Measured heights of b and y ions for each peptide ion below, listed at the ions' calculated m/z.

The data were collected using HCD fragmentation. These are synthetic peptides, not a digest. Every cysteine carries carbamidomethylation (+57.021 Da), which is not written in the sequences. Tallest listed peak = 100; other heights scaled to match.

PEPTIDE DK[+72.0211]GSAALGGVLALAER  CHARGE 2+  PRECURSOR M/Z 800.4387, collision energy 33
175.119 = 57 = y1
304.162 = 6 = y2
316.150 = 29 = b2
373.172 = 27 = b3
375.199 = 11 = y3
460.204 = 5 = b4
488.283 = 7 = y4
521.282 = 3 = b11^2
531.241 = 6 = b5
559.320 = 12 = y5
602.278 = 11 = b6
672.404 = 16 = y6
771.472 = 4 = y7
828.494 = 22 = y8
885.515 = 100 = y9
998.599 = 60 = y10
1069.636 = 47 = y11
1140.674 = 28 = y12
1227.706 = 15 = y13
1284.727 = 47 = y14

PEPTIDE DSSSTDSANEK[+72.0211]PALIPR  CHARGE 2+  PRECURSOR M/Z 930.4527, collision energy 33
175.119 = 44 = y1
203.066 = 7 = b2
272.172 = 65 = y2
385.256 = 37 = y3
478.178 = 5 = b5
498.340 = 7 = y4
569.377 = 4 = y5
666.430 = 100 = y6
866.546 = 28 = y7
995.588 = 16 = y8
1109.631 = 36 = y9
1180.668 = 21 = y10
1267.700 = 22 = y11
1382.727 = 17 = y12
1483.775 = 12 = y13

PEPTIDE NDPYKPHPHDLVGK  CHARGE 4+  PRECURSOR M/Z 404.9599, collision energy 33
147.113 = 44 = y1
152.105 = 2 = y3^2
204.134 = 100 = y2
208.647 = 1 = y4^2
230.077 = 23 = b2
303.203 = 41 = y3
327.130 = 4 = b3
334.690 = 25 = y6^2
383.216 = 38 = y7^2
416.287 = 17 = y4
430.903 = 3 = y11^3
451.746 = 18 = y8^2
463.254 = 19 = y12^3
500.272 = 29 = y9^2
531.314 = 22 = y5
564.320 = 13 = y10^2
645.851 = 10 = y11^2
668.373 = 23 = y6
765.425 = 91 = y7
902.484 = 7 = y8
999.537 = 18 = y9

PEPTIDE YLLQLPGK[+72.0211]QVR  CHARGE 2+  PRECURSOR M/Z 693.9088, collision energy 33
175.119 = 60 = y1
274.187 = 4 = y2
277.155 = 30 = b2
378.722 = 9 = y6^2
390.239 = 8 = b3
518.297 = 9 = b4
659.383 = 3 = y5
756.436 = 100 = y6
869.520 = 34 = y7
997.579 = 19 = y8
1110.663 = 14 = y9

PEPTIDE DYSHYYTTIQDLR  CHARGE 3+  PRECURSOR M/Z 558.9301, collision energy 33
175.119 = 100 = y1
288.203 = 3 = y2
403.230 = 33 = y3
516.209 = 23 = b8^2
531.289 = 43 = y4
572.751 = 2 = b9^2
636.780 = 2 = b10^2
644.373 = 62 = y5
745.420 = 8 = y6
1031.411 = 13 = b8
1144.495 = 7 = b9

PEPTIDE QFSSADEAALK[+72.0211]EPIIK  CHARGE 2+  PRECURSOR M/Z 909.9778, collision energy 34
147.113 = 56 = y1
260.197 = 42 = y2
276.134 = 22 = b2
363.166 = 9 = b3
470.334 = 100 = y4
599.376 = 17 = y5
799.492 = 19 = y6
912.576 = 17 = y7
983.614 = 14 = y8
1020.463 = 15 = b10
1054.651 = 14 = y9

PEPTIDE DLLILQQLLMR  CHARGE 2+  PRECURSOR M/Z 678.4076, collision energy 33
175.119 = 12 = y1
229.118 = 68 = b2
306.159 = 10 = y2
342.202 = 53 = b3
419.243 = 12 = y3
451.268 = 1 = y7^2
455.286 = 9 = b4
532.328 = 9 = y4
568.370 = 2 = b5
660.386 = 21 = y5
788.445 = 46 = y6
901.529 = 100 = y7
1014.613 = 53 = y8
1127.697 = 13 = y9

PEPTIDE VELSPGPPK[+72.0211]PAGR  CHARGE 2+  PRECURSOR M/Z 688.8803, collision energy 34
175.119 = 16 = y1
229.118 = 42 = b2
232.140 = 3 = y2
303.178 = 5 = y3
342.202 = 10 = b3
349.203 = 5 = y6^2
397.730 = 67 = y7^2
400.230 = 22 = y4
426.240 = 13 = y8^2
429.234 = 5 = b4
474.767 = 40 = y9^2
518.283 = 6 = y10^2
600.346 = 2 = y5
639.346 = 1 = y12^2
697.399 = 20 = y6
777.414 = 2 = b8
794.452 = 21 = y7
851.473 = 21 = y8
948.526 = 100 = y9
1035.558 = 21 = y10
1148.642 = 13 = y11
1277.685 = 1 = y12

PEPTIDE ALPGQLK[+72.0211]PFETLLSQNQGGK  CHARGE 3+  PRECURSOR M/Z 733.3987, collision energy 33
147.113 = 3 = y1
185.128 = 9 = b2
204.134 = 5 = y2
261.156 = 13 = y3
282.181 = 1 = b3
316.162 = 1 = y6^2
339.203 = 1 = b4
359.678 = 2 = y7^2
389.214 = 9 = y4
416.220 = 3 = y8^2
439.261 = 2 = b8^2
467.261 = 4 = b5
472.762 = 1 = y9^2
503.257 = 24 = y5
580.345 = 5 = b6
627.840 = 1 = b11^2
631.316 = 17 = y6
684.382 = 1 = b12^2
709.867 = 2 = y13^2
718.348 = 100 = y7
780.461 = 31 = b7
809.925 = 1 = y14^2
831.432 = 74 = y8
877.514 = 1 = b8
944.516 = 14 = y9
969.520 = 10 = b17^2
1007.534 = 1 = y18^2
1024.583 = 3 = b9
1026.542 = 1 = b19^2
1045.564 = 16 = y10
1153.625 = 4 = b10
1174.606 = 7 = y11
1254.673 = 8 = b11
1321.675 = 2 = y12
1367.757 = 2 = b12
1418.727 = 10 = y13
1618.844 = 1 = y14

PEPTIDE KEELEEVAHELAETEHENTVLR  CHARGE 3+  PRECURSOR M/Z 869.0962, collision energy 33
175.119 = 100 = y1
258.145 = 36 = b2
288.203 = 20 = y2
387.187 = 30 = b3
387.271 = 14 = y3
434.735 = 38 = y7^2
488.319 = 16 = y4
500.271 = 14 = b4
533.264 = 52 = b9^2
549.781 = 23 = y9^2
597.786 = 77 = b10^2
602.362 = 29 = y5
654.328 = 46 = b11^2
689.846 = 39 = b12^2
706.362 = 20 = y12^2
731.405 = 57 = y6
754.367 = 18 = b13^2
758.357 = 23 = b6
770.884 = 33 = y13^2
839.413 = 75 = y14^2
857.425 = 40 = b7
868.464 = 70 = y7
874.932 = 38 = y15^2
924.466 = 32 = y16^2
928.462 = 53 = b8
988.987 = 58 = y17^2
997.506 = 38 = y8
1053.509 = 41 = y18^2
1098.554 = 78 = y9
1110.051 = 20 = y19^2
1174.572 = 44 = y20^2
1227.596 = 62 = y10
1239.093 = 31 = y21^2
1298.634 = 97 = y11
1411.718 = 69 = y12
1540.760 = 41 = y13

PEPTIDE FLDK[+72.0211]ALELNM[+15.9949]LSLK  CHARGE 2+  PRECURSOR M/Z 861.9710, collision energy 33
147.113 = 100 = y1
260.197 = 22 = y2
261.160 = 58 = b2
347.229 = 44 = y3
376.187 = 39 = b3
460.313 = 14 = y4
482.263 = 20 = y8^2
576.303 = 27 = b4
647.340 = 13 = b5
721.391 = 44 = y6
788.437 = 29 = y13^2
834.475 = 57 = y7
963.518 = 73 = y8
1002.551 = 15 = b8
1076.602 = 84 = y9
1147.639 = 73 = y10
1347.755 = 18 = y11
1462.782 = 18 = y12